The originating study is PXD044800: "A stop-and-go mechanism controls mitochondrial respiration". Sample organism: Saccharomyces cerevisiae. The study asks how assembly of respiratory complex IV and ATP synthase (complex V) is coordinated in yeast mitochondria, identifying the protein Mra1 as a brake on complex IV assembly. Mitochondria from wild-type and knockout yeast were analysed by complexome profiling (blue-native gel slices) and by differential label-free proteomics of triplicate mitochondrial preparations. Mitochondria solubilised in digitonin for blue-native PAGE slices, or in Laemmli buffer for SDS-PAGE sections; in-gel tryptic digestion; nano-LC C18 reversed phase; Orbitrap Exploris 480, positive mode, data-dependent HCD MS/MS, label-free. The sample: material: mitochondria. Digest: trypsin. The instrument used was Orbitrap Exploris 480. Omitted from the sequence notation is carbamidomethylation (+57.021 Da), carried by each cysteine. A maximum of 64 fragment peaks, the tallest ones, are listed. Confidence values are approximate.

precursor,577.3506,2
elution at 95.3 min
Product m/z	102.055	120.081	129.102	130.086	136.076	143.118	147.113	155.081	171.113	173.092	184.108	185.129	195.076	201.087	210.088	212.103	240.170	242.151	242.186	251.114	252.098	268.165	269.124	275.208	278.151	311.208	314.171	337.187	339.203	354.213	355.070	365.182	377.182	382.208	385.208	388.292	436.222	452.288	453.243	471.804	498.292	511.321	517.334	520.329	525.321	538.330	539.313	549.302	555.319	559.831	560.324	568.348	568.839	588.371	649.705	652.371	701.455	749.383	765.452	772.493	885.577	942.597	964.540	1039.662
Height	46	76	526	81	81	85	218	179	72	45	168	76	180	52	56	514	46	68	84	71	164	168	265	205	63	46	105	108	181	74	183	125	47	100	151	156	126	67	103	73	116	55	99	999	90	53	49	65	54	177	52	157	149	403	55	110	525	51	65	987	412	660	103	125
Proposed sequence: NPGLAIAEIKK (prob. 99%)
Modifications: none | Formula: C52H92N14O15 | Monoisotopic mass: 1152.6867 Da | Mass error: -0.0 ppm | Cleavages seen: 10 of 10 | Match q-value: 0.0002 | Organism: Saccharomyces cerevisiae | Neutral mass: 1152.687 Da | Cleavage: one end was not made by the enzyme | Order not shown by the fragments: none
What each peak is:
| m/z | ion |
|---|---|
| 102.055 | imm(E) |
| 129.102 | y1-H2O |
| 130.086 | y1-NH3 |
| 143.118 | int. GL-CO |
| 147.113 | y1 |
| 155.081 | int. PG |
| 171.113 | int. GL |
| 173.092 | int. AE-CO |
| 184.108 | a2 |
| 185.129 | int. LA |
| 195.076 | b2-NH3 |
| 201.087 | int. AE |
| 212.103 | b2 |
| 242.151 | int. GLA |
| 242.186 | int. IK |
| 251.114 | b3-H2O |
| 252.098 | b3-NH3 |
| 268.165 | int. PGL |
| 269.124 | b3 |
| 275.208 | y2 |
| 314.171 | int. IAE |
| 339.203 | int. PGLA |
| 354.213 | a4 |
| 365.182 | b4-NH3 |
| 382.208 | b4 |
| 385.208 | int. AIAE |
| 388.292 | y3 |
| 436.222 | b5-NH3 |
| 452.288 | int. PGLAI |
| 453.243 | b5 |
| 471.804 | y9²⁺ |
| 511.321 | y10-H2O²⁺ |
| 517.334 | y4 |
| 520.329 | y10²⁺ |
| 549.302 | b6-NH3 |
| 568.348 | prec-H2O²⁺ |
| 568.839 | prec-NH3²⁺ |
| 588.371 | y5 |
| 701.455 | y6 |
| 749.383 | b8-NH3 |
| 772.493 | y7 |
| 885.577 | y8 |
| 942.597 | y9 |